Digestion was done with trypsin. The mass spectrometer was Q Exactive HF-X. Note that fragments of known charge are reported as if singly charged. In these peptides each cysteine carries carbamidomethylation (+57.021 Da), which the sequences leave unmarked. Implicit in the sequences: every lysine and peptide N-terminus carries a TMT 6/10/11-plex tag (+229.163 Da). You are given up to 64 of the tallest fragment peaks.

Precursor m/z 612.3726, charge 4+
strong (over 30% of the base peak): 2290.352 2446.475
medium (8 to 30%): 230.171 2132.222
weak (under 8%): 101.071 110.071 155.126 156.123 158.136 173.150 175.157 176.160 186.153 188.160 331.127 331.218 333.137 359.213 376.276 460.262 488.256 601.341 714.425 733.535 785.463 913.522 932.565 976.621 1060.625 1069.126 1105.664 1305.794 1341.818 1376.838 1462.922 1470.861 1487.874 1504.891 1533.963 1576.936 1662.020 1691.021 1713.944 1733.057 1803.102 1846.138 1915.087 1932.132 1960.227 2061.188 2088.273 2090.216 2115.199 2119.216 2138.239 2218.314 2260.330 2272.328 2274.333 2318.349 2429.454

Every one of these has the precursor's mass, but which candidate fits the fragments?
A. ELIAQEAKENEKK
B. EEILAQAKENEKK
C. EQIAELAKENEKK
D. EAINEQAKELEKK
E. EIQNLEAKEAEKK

It is B, EEILAQAKENEKK.

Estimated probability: 0.99
Identified fragments: 376.276 (y(1) +K); 733.535 (y(2) +K); 976.621 (y(4) +NE); 1105.664 (y(5) +E); 1462.922 (y(6) +K); 1533.963 (y(7) +A); 1662.020 (y(8) +Q); 1733.057 (y(9) +A); 1846.138 (y(10) +L); 2088.273 (y(12) +EI); 359.213 (b(1) +E); 488.256 (b(2) +E); 601.341 (b(3) +I); 714.425 (b(4) +L); 785.463 (b(5) +A); 913.522 (b(6) +Q); 1341.818 (b(8) +AK); 1470.861 (b(9) +E); 1713.944 (b(11) +NE); 331.218 (a(1)); 460.262 (a(2)); 2446.475 (parent); 101.071 (Q immonium); 230.171 (intact tag)